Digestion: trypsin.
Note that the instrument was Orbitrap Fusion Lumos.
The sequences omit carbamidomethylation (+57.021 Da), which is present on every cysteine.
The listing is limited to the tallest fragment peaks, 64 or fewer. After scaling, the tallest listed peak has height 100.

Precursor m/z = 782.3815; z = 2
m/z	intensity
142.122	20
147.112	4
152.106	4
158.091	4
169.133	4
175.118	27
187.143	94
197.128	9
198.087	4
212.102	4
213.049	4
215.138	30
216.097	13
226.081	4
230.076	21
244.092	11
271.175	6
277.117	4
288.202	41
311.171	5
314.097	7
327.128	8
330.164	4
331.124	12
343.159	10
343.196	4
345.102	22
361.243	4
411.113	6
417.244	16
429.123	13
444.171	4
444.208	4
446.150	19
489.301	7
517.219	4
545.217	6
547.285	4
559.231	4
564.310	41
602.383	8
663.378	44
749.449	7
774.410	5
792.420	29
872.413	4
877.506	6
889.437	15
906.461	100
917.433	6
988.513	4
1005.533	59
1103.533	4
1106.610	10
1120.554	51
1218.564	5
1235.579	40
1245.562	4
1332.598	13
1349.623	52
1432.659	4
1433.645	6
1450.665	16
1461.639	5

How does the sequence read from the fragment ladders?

Precursor m/z 782.3815, charge 2+, neutral mass 1562.748 Da.

y ladder, read from the C-terminal end, beginning with water plus a proton (19.018):
y1 175.118: +156.100 = R
y2 288.202: +113.084 = L/I
y3 417.244: +129.042 = E
y4 564.310: +147.066 = F
y5 663.378: +99.068 = V
y6 792.420: +129.042 = E
y7 906.461: +114.041 = N
y8 1005.533: +99.072 = V
y9 1120.554: +115.021 = D
y10 1235.579: +115.025 = D
y11 1349.623: +114.044 = N
y12 1450.665: +101.042 = T
From the last y ion up to MH+: 113.09 = L/I

Beginning at a proton (1.007), read the b ions from the N-terminus:
b2 215.138: +214.131 = a gap (could be L/I + T, in either order)
b4 444.208: +229.070 = a gap (could be D + N, in either order)
b5 559.231: +115.023 = D

ITNDDVNEVFELR is the matched peptide, and its calculated mass is 1562.758 Da. The mass differences alone cannot distinguish L from I.

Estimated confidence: almost certain, 99%
Peak identities:
| m/z | ion |
|---|---|
| 158.091 | y1-NH3 |
| 175.118 | y1 |
| 187.143 | a2 |
| 197.128 | b2-H2O |
| 198.087 | int TN-H2O |
| 215.138 | b2 |
| 216.097 | int TN |
| 226.081 | int NE-H2O |
| 230.076 | int ND |
| 244.092 | int NE |
| 271.175 | y2-NH3 |
| 277.117 | int FE |
| 288.202 | y2 |
| 311.171 | b3-H2O |
| 331.124 | int TND |
| 343.159 | int VNE |
| 345.102 | int NDD |
| 417.244 | y3 |
| 444.171 | int NDDV |
| 444.208 | b4 |
| 446.150 | int TNDD |
| 547.285 | y4-NH3 |
| 559.231 | b5 |
| 564.310 | y4 |
| 663.378 | y5 |
| 774.410 | y6-H2O |
| 792.420 | y6 |
| 889.437 | y7-NH3 |
| 906.461 | y7 |
| 988.513 | y8-NH3 |
| 1005.533 | y8 |
| 1103.533 | y9-NH3 |
| 1120.554 | y9 |
| 1218.564 | y10-NH3 |
| 1235.579 | y10 |
| 1332.598 | y11-NH3 |
| 1349.623 | y11 |
| 1432.659 | y12-H2O |
| 1433.645 | y12-NH3 |
| 1450.665 | y12 |
Apparently also in the isolation window: TIDGATGAQFLQTLK (2+), giving y1 147.112, b3 330.164, y3 361.243, y4 489.301, y5 602.383, y6 749.449, y7 877.506, y10 1106.610